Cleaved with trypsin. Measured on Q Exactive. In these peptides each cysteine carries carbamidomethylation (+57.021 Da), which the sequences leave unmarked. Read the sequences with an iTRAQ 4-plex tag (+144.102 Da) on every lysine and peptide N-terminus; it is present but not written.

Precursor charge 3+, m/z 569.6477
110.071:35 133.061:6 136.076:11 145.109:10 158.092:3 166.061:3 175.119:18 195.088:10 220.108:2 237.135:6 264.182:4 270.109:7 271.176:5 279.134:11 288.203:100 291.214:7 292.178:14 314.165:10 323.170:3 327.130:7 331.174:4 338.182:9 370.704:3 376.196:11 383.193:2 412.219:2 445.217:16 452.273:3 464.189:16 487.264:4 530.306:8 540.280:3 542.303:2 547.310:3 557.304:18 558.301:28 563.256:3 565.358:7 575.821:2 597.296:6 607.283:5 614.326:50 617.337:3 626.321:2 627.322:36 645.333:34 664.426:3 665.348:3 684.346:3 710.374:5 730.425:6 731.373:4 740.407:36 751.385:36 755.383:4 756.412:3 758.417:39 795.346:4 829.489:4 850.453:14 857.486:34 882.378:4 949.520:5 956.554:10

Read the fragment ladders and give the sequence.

Precursor neutral mass is 1705.921 Da (m/z 569.6477, charge state 3+).

y series | from C-terminus | start H2O + H+ (19.018):
y1 175.119: +156.101 = R
y2 288.203: +113.084 = L/I
y(n) 557.304: +269.101 = a stretch of undetermined residues
y(n) 614.326: +57.022 = G
y(n) 751.385: +137.059 = H
y(n) 850.453: +99.068 = V
y(n) 949.520: +99.067 = V
Step from the last y ion to MH+: 757.41 = a stretch of undetermined residues

The b ladder begins at 1.007 (a proton) and is read from the N-terminus:
b(n) 331.174: +330.167 = a gap (could be W, or A + D, or E + G, after taking off the terminal +144.10, in either order)
b(n) 445.217: +114.043 = N
b(n) 558.301: +113.084 = L/I
b(n) 645.333: +87.032 = S
b(n) 758.417: +113.084 = L/I
b(n) 857.486: +99.069 = V
b(n) 956.554: +99.068 = V

Result: {330.167}NLSLVVHG{269.101}LR, incomplete where a mass is shown. Read L as L or I.

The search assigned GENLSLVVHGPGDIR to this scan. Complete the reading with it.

330.167 Da is (itraq4)-GE, whose residues add up to 330.166.
269.101 Da is PGD, whose residues add up to 269.101.
Total: 1705.923 Da calculated, 1705.921 Da from the precursor.

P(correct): 99%
Peak assignments: 288.203 = y2 | 614.326 = y6 | 758.417 = b6 | 740.407 = b6-H2O | 627.322 = b5-H2O | 751.385 = y7 | 110.071 = imm(H) | 857.486 = b7 | 645.333 = b5 | 558.301 = b4 | 557.304 = y5 | 175.119 = y1 | 445.217 = b3 | 850.453 = y8 | 376.196 = y7++ | 195.088 = internal HG | 956.554 = b8 | 145.109 = whole tag | 530.306 = a4 | 327.130 = internal GPGD | 270.109 = internal PGD | 730.425 = a6 | 237.135 = internal VH | 597.296 = y6-NH3 | 710.374 = b13++ | 271.176 = y2-NH3 | 949.520 = y9 | 829.489 = a7 | 331.174 = b2 | 158.092 = y1-NH3 | 547.310 = b9++ | 617.337 = a5 | 383.193 = internal PGDI | 575.821 = b10++